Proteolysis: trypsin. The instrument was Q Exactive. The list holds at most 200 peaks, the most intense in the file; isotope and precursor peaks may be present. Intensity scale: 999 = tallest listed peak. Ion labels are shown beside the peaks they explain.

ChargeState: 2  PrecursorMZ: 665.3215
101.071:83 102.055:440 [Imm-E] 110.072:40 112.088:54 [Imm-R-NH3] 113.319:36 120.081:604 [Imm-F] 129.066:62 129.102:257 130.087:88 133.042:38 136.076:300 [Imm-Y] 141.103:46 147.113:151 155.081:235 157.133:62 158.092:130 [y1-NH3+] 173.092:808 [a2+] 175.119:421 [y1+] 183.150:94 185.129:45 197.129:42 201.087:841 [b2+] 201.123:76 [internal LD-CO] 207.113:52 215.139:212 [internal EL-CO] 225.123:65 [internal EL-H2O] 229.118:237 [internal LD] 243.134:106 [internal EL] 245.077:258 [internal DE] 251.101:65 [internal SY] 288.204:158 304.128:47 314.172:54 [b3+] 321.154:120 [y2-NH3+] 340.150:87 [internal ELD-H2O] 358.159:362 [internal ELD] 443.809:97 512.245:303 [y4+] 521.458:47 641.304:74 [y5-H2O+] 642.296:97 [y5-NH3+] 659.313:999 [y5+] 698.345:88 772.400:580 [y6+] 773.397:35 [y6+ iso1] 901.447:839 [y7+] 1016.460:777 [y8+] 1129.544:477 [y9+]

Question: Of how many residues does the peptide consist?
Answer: Its length is 11 residues.

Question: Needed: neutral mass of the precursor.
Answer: First m/z − 1.00728, then × 2: 1328.628 Da.

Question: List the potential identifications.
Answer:
1. AELDEIFSSYR, probability 99%

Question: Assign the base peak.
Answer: m/z 659.313 is y5+: the last 5 residues (FSSYR), charge 1+.

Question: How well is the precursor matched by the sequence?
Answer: Using the theoretical m/z of 665.3197, one obtains an error of +2.7 ppm.